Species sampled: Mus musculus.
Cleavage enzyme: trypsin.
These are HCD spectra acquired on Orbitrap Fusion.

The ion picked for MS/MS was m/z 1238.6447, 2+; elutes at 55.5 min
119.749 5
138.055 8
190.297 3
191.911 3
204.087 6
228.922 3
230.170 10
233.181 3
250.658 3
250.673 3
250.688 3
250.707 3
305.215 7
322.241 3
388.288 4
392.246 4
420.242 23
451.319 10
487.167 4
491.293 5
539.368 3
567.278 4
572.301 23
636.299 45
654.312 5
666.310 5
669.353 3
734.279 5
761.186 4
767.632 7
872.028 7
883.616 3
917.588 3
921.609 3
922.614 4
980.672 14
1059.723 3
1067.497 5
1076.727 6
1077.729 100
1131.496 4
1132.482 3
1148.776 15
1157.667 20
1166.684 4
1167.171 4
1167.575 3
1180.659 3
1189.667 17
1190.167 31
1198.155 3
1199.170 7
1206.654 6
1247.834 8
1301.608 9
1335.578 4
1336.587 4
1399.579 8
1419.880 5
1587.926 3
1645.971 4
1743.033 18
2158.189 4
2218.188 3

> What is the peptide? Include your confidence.
[TMTpro]-DM[Oxidation]S[Phospho]PPEGDVAPPK[TMTpro]K[TMTpro]
Confidence in the match: 90%

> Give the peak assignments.
y1 at 451.319, y2 at 883.616, y3 at 980.672, y4 at 1077.729, y5 at 1148.776, y6 at 1247.834, y8 at 1419.880, y10 at 1645.971, y11 at 1743.033, y11++ at 872.028, b1 at 420.242, b2 at 567.278, b3 at 734.279, b10 at 1399.579, y4-H2O at 1059.723, b3-H3PO4 at 636.299, b8-H3PO4 at 1131.496, b10-H3PO4 at 1301.608, b10-CH4SO at 1335.578, a1 at 392.246, precursor-H3PO4++ at 1189.667, precursor-CH4SO++ at 1206.654, tag ion at 305.215, precursor-H3PO4++ isotope at 1190.167, b10-CH4SO isotope at 1336.587

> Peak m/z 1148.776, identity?
The annotation at m/z 1148.776 is y5, which stands for the last 5 residues (APPKK), charge 1+.

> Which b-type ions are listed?
b1, b2, b3 and b10.